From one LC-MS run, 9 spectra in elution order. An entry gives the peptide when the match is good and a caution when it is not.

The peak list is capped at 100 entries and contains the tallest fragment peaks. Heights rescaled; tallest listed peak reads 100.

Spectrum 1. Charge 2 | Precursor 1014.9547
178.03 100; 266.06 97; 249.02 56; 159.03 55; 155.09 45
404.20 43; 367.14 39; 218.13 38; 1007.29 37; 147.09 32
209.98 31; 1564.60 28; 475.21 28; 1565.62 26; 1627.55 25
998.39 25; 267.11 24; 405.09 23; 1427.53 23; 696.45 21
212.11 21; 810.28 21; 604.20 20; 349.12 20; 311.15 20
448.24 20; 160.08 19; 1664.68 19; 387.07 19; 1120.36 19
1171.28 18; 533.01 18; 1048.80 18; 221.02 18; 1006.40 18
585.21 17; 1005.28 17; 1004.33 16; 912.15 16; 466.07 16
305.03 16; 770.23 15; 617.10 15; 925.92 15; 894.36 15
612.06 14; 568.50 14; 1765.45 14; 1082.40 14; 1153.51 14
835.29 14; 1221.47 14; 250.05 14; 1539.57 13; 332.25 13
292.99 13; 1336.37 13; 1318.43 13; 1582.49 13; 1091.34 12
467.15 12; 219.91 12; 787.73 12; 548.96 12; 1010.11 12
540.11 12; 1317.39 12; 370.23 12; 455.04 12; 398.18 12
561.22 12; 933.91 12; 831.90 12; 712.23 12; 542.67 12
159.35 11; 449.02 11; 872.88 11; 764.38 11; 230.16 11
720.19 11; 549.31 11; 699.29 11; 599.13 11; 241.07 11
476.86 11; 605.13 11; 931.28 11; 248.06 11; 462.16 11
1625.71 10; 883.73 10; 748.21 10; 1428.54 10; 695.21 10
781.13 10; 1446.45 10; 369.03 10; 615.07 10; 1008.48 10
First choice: HQTVTQNTN(+0.98)GNNDEAWAK
Probability: 0.55
Next best: HQTVTQN(+0.98)TNGNNDEAWAK, 0.40
Positional isomers that this scan does not fully resolve.
Fragment matches for the first candidate:
y1 147.09
imm(W) 159.03
y2 218.13
b2-H2O 248.06
b2-NH3 249.02
b2 266.06
b3-H2O 349.12
b3 367.14
y3 404.20
b4-H2O 448.24
b4 466.07
y4 475.21
b5-H2O 549.31
y5 604.20
b6 695.21
y15 2+ 831.90
y9 1004.33
b10 1082.40
b15 1625.71

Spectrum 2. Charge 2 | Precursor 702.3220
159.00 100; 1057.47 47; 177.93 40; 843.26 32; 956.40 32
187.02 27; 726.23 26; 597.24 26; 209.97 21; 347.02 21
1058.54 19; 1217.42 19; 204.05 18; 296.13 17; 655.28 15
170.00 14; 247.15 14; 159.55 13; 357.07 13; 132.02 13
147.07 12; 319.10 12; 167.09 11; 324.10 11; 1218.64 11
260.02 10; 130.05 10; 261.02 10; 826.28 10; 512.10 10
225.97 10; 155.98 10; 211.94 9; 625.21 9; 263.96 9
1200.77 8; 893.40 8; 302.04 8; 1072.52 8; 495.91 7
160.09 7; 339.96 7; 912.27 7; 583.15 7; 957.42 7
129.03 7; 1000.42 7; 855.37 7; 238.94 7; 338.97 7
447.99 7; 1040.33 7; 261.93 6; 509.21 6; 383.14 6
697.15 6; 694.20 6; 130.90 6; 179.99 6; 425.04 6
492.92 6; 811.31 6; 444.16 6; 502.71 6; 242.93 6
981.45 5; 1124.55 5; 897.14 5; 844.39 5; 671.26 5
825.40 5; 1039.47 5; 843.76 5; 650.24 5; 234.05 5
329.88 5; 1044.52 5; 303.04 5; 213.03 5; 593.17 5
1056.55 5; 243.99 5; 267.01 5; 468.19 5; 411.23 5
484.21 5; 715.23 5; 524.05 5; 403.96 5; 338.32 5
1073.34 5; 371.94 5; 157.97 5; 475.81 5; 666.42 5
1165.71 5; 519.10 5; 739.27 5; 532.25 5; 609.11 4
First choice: WC(+57.02)TISTH(+57.02)EANK
Probability: 0.60
Next best: WC(+57.02)TISTHE(+57.02)ANK, 0.15
Positional isomers that this scan does not fully resolve.
Fragment matches for the first candidate:
y1-H2O 129.03
y1-NH3 130.05
y1 147.07
a2 319.10
b2 347.02
y4-NH3 444.16
y5 655.28
y6-NH3 739.27
y7-H2O 825.40
y7-NH3 826.28
y7 843.26
y8 956.40
y8 isotope 957.42
y9-H2O 1039.47
y9 1057.47
y9 isotope 1058.54
b8 1072.52
b8 isotope 1073.34
y10 1217.42

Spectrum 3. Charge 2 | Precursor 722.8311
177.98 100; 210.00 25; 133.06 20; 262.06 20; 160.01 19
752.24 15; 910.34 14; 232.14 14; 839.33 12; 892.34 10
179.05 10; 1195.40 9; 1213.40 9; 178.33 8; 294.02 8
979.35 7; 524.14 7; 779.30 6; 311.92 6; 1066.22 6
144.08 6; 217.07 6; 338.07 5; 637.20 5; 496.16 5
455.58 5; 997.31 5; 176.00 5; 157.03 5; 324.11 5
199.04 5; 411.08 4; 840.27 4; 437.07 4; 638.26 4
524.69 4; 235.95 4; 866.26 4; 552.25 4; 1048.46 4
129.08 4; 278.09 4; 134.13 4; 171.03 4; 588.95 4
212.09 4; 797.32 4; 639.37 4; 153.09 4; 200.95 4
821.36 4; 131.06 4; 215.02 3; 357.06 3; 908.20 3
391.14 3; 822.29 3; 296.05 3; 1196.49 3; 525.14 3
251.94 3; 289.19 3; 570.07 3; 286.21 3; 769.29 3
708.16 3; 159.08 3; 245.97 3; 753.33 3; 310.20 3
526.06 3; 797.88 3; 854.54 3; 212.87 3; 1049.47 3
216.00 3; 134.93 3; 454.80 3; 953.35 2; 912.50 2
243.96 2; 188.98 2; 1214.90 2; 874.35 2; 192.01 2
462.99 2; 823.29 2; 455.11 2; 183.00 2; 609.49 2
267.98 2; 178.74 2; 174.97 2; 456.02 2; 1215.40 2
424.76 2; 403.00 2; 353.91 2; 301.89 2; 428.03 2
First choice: ISHE(+57.02)LDSASSEVN
Probability: 0.50
Next best: ISH(+57.02)ELDSASSEVN, 0.15; (+57.02)-ISHELDSASSEVN, 0.05
Positional isomers that this scan does not fully resolve.
Fragment matches for the first candidate:
y1 133.06
b2-H2O 183.00
b2 200.95
y2-NH3 215.02
y2 232.14
b3 338.07
a4 496.16
b4 524.14
b5 637.20
b6 752.24
b6 isotope 753.33
b7-H2O 821.36
b7 839.33
b7 isotope 840.27
b8-H2O 892.34
b8 910.34
b9-H2O 979.35
b9 997.31
b11-H2O 1195.40
b11-H2O isotope 1196.49
b11 1213.40

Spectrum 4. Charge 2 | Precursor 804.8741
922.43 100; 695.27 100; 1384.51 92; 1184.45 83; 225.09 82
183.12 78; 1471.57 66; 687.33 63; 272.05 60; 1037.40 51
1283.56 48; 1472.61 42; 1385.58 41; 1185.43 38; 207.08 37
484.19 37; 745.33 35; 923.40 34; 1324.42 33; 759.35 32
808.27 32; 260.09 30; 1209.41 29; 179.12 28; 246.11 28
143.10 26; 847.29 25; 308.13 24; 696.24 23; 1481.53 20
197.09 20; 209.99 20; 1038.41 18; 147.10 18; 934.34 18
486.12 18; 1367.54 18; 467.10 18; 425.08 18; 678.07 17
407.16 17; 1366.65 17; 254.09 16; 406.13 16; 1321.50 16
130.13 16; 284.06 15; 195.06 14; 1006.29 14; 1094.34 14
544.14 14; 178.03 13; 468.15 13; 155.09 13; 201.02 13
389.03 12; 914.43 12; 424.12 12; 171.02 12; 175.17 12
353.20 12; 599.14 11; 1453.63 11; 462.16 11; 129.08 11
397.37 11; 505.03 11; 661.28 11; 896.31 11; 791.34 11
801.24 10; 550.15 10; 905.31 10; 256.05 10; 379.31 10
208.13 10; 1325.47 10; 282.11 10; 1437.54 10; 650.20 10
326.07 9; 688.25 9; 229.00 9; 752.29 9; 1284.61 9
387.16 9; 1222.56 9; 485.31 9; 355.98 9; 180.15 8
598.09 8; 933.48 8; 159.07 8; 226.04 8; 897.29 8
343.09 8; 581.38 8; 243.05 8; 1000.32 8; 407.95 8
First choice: HSTVFDNLPNPDD(-18.01)R
Probability: 0.90
Mass error: +0.5 ppm
Fragment matches:
y1 175.17
a2 197.09
b2-H2O 207.08
b2 225.09
y2-H2O 254.09
y2 272.05
b3-H2O 308.13
b3 326.07
y3 387.16
b4-H2O 407.16
b4 425.08
y4-NH3 467.10
y4 484.19
y4 isotope 485.31
a5 544.14
y5-NH3 581.38
y5 598.09
b6 687.33
b6 isotope 688.25
y6 695.27
y6 isotope 696.24
y7-NH3 791.34
b7 801.24
y7 808.27
b8-H2O 896.31
b8 914.43
y8 922.43
y8 isotope 923.40
y9 1037.40
y9 isotope 1038.41
y10 1184.45
y10 isotope 1185.43
b11 1222.56
y11 1283.56
y11 isotope 1284.61
y12-NH3 1367.54
y12 1384.51
y12 isotope 1385.58
y13-H2O 1453.63
y13 1471.57
y13 isotope 1472.61

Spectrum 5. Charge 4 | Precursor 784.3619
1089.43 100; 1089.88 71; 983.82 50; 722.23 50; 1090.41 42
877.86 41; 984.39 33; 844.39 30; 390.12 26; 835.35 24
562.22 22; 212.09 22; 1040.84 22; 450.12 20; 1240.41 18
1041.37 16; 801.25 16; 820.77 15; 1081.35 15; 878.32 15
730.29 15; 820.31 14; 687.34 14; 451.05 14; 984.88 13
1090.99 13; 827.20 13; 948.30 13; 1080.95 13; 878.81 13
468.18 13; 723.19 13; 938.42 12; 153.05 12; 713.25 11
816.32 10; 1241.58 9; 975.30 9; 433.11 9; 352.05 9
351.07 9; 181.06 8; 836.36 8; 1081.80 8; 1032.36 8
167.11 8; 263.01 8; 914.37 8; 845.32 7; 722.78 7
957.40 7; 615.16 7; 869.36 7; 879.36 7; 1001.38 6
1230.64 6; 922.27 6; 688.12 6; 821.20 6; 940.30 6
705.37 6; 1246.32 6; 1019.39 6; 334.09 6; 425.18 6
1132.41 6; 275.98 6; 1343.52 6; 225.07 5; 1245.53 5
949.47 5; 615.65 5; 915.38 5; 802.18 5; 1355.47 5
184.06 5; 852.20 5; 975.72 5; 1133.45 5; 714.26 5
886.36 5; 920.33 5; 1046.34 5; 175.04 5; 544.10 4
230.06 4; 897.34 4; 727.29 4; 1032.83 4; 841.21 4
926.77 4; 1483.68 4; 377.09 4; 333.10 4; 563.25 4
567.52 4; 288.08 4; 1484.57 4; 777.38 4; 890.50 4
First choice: (+43.01)-HSTVFDNLPNPDDRKDYELLC(+57.02)GDNTR
Probability: 0.85
Mass error: +0.8 ppm
Fragment matches:
a1 153.05
y1 175.04
b1 181.06
b3-H2O 351.07
y3 390.12
b4-H2O 450.12
b4 468.18
y5 562.22
y5 isotope 563.25
b5 615.16
b6-NH3 713.25
b6-NH3 isotope 714.26
y6 722.23
b6 730.29
a7 816.32
y13 2+ 820.77
b7-NH3 827.20
y7 835.35
y7 isotope 836.36
b7 844.39
b7 isotope 845.32
y14 2+ 877.86
b15 2+ 890.50
y8 or b16 2+ 948.30
b8 957.40
y16 2+ 983.82
y17 2+ 1040.84
y18-NH3 2+ or y18-H2O 2+ 1080.95
y18 2+ 1089.43
y10 1240.41
y10 isotope 1241.58
y11 1355.47
y12 1483.68
y12 isotope 1484.57

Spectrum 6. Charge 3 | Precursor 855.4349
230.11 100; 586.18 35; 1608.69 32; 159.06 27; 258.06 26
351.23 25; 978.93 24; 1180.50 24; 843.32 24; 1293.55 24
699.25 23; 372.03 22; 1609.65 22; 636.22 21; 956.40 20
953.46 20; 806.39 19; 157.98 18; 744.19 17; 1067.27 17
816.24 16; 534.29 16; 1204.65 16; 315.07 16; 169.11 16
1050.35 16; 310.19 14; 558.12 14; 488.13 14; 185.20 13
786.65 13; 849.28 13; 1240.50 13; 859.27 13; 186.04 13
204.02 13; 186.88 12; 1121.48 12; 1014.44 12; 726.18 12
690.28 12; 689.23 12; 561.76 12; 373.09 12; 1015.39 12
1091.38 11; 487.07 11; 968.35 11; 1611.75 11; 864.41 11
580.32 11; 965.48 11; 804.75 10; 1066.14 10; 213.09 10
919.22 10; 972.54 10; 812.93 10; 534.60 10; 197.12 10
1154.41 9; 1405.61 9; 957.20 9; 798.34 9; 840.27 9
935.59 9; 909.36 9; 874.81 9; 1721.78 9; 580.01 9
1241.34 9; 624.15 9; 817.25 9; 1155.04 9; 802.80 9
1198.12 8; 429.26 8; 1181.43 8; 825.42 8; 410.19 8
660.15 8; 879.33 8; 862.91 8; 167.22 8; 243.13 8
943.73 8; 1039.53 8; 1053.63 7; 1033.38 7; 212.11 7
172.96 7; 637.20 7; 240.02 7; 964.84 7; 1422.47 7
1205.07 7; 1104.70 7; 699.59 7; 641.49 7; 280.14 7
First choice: (+57.02)-TVGGKEDVIWELLNHAQEHFGK
Probability: 0.75
Fragment matches:
y2 204.02
a2 230.11
b2-H2O 240.02
b2 258.06
b3 315.07
y3 351.23
b4 372.03
y4 488.13
y9 2+ 534.29
b11 2+ 636.22
y17 3+ 689.23
b7 744.19
y7-H2O 798.34
y13 2+ 804.75
b14 2+ 806.39
y7 816.24
y7 isotope 817.25
b8 843.32
b15 2+ 874.81
y8 953.46
b9 956.40
b17-H2O 2+ 965.48
y16 2+ 968.35
y17 2+ 1033.38
y9-NH3 1050.35
y9 1067.27
y10 1180.50
y10 isotope 1181.43
y11 1293.55
y12-NH3 1405.61
y12 1422.47
y13 1608.69
y13 isotope 1609.65
b14 1611.75
y14 1721.78

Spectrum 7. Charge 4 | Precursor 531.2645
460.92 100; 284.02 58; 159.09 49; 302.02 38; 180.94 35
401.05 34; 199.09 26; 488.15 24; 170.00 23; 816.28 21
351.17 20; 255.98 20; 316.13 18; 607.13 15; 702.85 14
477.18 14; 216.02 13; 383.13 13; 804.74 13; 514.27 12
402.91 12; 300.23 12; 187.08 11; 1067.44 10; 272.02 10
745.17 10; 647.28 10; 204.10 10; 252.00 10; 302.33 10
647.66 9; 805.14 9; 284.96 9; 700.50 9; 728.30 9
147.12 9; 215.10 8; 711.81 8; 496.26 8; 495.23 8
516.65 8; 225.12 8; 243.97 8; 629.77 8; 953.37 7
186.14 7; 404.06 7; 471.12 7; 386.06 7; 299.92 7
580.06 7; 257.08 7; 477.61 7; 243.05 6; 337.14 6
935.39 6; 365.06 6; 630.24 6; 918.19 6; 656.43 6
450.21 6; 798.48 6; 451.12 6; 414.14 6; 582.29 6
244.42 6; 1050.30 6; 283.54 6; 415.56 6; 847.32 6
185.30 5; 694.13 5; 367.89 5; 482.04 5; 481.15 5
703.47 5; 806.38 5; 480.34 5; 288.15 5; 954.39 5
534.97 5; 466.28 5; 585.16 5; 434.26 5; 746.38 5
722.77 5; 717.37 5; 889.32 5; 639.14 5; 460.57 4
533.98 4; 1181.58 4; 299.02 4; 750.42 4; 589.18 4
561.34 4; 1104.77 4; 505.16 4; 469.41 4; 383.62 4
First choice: ED(+57.02)VIWELLNHAQEHFGK
Probability: 0.30
Next best: E(+57.02)DVIWELLNHAQEHFGK, 0.25; (+57.02)-EDVIWELLNHAQEHFGK, 0.15
Positional isomers that this scan does not fully resolve.
Fragment matches for the first candidate:
y1 147.12
imm(W) 159.09
y2-NH3 187.08
y2 204.10
b2-H2O 284.02
b2 302.02
y3 351.17
b3-H2O 383.13
b3 401.05
y4-NH3 471.12
y8 2+ 477.18
y4 488.15
b4 514.27
y11 2+ 647.28
y12-H2O 2+ 702.85
y12 2+ 711.81
y6-NH3 728.30
y6 745.17
y13 2+ 804.74
y7 816.28
y8-H2O 935.39
y8 953.37
y8 isotope 954.39
y9 1067.44

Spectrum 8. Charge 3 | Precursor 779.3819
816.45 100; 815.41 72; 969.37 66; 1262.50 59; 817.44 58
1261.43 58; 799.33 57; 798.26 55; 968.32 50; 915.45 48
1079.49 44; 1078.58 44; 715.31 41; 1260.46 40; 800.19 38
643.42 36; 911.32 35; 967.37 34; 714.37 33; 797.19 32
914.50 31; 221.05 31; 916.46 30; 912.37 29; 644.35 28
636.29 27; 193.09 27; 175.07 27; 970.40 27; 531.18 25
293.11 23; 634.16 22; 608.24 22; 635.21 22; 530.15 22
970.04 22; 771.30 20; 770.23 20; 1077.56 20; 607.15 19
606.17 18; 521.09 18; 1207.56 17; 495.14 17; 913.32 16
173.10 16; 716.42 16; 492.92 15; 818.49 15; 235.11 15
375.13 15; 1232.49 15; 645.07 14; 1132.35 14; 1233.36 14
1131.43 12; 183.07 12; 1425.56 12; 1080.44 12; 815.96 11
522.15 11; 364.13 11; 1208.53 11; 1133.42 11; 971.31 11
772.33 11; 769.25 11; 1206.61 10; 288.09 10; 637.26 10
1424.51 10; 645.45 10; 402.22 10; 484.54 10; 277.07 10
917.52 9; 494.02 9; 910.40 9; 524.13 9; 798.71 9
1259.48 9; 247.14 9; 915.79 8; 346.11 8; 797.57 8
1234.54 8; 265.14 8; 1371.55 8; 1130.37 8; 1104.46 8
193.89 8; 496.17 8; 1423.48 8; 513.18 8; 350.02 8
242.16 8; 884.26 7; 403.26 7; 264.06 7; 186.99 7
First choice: M(+15.99)D(-18.01)FELYLGYEYVTALQNLR
Probability: 0.75
Next best: M(+15.99)DFE(-18.01)LYLGYEYVTALQNLR, 0.10
Positional isomers that this scan does not fully resolve.
Fragment matches for the first candidate:
y1 175.07
y2 288.09
a3 364.13
y3 402.22
y4-NH3 513.18
b4 521.09
y4 or y9-H2O 2+ 530.15
a5 606.17
b5 634.16
y5 643.42
y6 714.37
a6 769.25
y13 2+ 770.23
b6 797.19
y7 815.41
b7 910.40
y8 914.50
b8 967.37
b16 2+ 968.32
y9 1077.56
b9 1130.37
y10 1206.61
b10 1259.48

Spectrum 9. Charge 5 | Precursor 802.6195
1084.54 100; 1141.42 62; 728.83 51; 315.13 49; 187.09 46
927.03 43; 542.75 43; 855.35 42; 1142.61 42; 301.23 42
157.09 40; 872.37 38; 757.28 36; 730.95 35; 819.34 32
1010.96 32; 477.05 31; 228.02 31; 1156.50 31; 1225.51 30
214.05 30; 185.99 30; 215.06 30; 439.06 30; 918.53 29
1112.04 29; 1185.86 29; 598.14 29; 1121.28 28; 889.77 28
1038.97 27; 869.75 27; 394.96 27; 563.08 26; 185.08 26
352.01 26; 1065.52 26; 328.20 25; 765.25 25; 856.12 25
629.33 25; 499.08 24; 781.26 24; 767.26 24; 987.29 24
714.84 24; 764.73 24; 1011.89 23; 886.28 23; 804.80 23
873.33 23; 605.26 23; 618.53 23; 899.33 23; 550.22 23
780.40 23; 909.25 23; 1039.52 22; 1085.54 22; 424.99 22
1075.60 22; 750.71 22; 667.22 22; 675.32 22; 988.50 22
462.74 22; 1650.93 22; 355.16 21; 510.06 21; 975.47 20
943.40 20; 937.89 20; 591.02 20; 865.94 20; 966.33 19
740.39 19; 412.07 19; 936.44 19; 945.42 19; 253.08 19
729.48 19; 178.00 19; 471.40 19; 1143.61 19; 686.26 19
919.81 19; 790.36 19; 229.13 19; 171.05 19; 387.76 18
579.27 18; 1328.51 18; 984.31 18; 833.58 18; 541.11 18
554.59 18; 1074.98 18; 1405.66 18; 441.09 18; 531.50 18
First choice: (+57.02)-AISNNEADAVTLDGGLVYEAGLKPNNLKPVVAEFHGTK
Probability: 0.20
Next best: AISNNE(+57.02)ADAVTLDGGLVYEAGLKPNNLKPVVAEFHGTK, 0.10; AISNNEAD(+57.02)AVTLDGGLVYEAGLKPNNLKPVVAEFHGTK, 0.10
Positional isomers that this scan does not fully resolve.
Fragment matches for the first candidate:
a2 214.05
a3 301.23
y10 2+ 542.75
b6 686.26
b7 757.28
b8-NH3 or y24-H2O 3+ 855.35
b8 872.37
b8 isotope 873.33
b9 943.40
y9 987.29
y19 2+ 1010.96
y20 2+ 1074.98
y10 1084.54
y10 isotope 1085.54
y21 2+ 1156.50
y15 1650.93

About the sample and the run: Protease: trypsin. The peptide ions were fragmented by HCD. MS2 resolution: low (0.5 m/z tolerance).